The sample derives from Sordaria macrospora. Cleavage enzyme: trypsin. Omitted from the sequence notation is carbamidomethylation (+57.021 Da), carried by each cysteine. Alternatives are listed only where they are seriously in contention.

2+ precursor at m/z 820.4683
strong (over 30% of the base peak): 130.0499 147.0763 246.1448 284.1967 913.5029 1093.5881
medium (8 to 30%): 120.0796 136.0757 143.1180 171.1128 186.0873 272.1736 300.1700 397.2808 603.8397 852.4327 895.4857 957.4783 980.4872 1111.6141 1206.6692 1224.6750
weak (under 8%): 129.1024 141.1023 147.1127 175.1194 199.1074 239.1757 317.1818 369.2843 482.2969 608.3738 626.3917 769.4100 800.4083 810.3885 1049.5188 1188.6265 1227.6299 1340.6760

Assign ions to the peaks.
130.0499: y1-NH3, 143.1180: a2, 147.0763: y1, 171.1128: b2, 186.0873: int(QG), 199.1074: int(PT), 246.1448: y2, 284.1967: b3, 317.1818: y3, 369.2843: a4, 397.2808: b4, 482.2969: int(PTIVA), 608.3738: b6-H2O, 626.3917: b6, 895.4857: b9-H2O, 913.5029: b9, 1093.5881: b11-H2O, 1206.6692: b12-H2O, 1224.6750: b12

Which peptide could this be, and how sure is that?
VAIITQGTEPTIVAVQ - 99%

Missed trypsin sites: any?
None were missed.

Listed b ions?
b2, b3, b4, b6, b9 and b12.

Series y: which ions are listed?
y1, y2 and y3.